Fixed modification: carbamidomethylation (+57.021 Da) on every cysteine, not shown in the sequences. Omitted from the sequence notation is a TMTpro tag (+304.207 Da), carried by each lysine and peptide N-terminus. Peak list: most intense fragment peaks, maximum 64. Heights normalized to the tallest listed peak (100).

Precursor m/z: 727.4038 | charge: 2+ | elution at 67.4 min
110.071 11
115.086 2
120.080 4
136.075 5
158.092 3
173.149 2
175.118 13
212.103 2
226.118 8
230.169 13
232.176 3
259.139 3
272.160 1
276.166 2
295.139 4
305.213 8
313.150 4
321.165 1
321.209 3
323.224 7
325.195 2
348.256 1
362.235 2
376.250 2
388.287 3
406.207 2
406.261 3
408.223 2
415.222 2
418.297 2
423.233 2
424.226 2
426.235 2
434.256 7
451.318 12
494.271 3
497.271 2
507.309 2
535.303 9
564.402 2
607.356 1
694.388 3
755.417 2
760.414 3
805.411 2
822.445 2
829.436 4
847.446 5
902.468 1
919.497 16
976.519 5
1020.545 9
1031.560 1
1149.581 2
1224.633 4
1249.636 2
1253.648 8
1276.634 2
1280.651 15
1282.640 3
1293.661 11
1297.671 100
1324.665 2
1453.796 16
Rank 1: ETPQSLAFTR
Confidence: secure, 99%
Modified residues: only the fixed ones; Precursor error: +2.3 ppm; Explained intensity: 35%; Backbone bonds with an ion: 9 of 9; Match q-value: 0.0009; Species: Mus musculus; Neutral mass: 1452.793 Da
Ions assigned: 175.118 y1+ | 276.166 y2+ | 423.233 y3+ | 494.271 y4+ | 607.356 y5+ | 694.388 y6+ | 822.445 y7+ | 919.497 y8+ | 1020.545 y9+ | 434.256 b1+ | 535.303 b2+ | 760.414 b4+ | 847.446 b5+ | 1031.560 b7+ | 158.092 y1-NH3+ | 259.139 y2-NH3+ | 406.207 y3-NH3+ | 805.411 y7-NH3+ | 902.468 y8-NH3+ | 829.436 b5-H2O+ | 406.261 a1+ | 507.309 a2+ | 1453.796 p+ | 272.160 internal-SLA | 295.139 internal-PQS-H2O | 313.150 internal-PQS | 426.235 internal-PQSL | 497.271 internal-PQSLA | 120.080 Imm-F | 305.213 cleaved tag

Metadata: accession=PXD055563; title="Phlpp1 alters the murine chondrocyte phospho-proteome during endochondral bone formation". Taxon: Mus musculus. Experimental condition: material: chondrocytes; extract: total protein (unenriched); fraction: 12. Proteins were proteolysed with trypsin. The spectra were recorded on Orbitrap Fusion Lumos.